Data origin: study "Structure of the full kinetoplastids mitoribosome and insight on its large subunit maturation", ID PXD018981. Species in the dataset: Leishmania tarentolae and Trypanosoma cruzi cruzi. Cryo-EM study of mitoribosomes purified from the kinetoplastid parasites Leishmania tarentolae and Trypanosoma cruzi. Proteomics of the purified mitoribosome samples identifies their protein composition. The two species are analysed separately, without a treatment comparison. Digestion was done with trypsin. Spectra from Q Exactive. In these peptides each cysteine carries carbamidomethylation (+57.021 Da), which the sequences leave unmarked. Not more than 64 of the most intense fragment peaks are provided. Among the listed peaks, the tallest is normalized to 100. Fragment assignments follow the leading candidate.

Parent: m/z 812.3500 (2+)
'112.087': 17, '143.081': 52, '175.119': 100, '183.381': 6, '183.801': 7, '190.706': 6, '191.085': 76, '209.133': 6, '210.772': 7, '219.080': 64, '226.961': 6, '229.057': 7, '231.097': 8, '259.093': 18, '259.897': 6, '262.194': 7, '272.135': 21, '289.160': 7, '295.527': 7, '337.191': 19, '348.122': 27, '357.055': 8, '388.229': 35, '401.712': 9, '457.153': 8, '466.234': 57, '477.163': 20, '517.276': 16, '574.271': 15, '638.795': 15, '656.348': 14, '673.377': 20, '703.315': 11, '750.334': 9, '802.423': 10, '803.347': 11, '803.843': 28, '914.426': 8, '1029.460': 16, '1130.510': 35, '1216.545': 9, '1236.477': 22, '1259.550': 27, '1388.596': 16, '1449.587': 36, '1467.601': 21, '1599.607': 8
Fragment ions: 112.087 = imm(R-NH3); 175.119 = y1; 191.085 = a2; 219.080 = b2; 231.097 = int(ET); 259.093 = int(EE); 272.135 = y2-NH3; 289.160 = y2; 348.122 = b3; 388.229 = y3; 401.712 = y6²⁺; 466.234 = y7²⁺; 477.163 = b4; 517.276 = y4; 574.271 = y9²⁺; 638.795 = y10²⁺; 656.348 = y5-NH3; 673.377 = y5; 703.315 = y11²⁺; 802.423 = y6; 803.347 = p-H2O²⁺; 803.843 = p-NH3²⁺; 914.426 = y7-NH3; 1029.460 = y8-NH3; 1130.510 = y9-NH3; 1236.477 = b10; 1259.550 = y10-NH3; 1388.596 = y11-NH3; 1449.587 = b12
Interpretation: SMEETDEEREVNR - very strong
PTMs: none; Formula: C62H102N20O29S; Calculated mass: 1622.6842 Da; Precursor error: +0.8 ppm; Intensity explained: 79%; Bond coverage: 10 of 12; Taxon: Leishmania tarentolae; Residues whose order the peaks leave open: S1-M2, T5-D6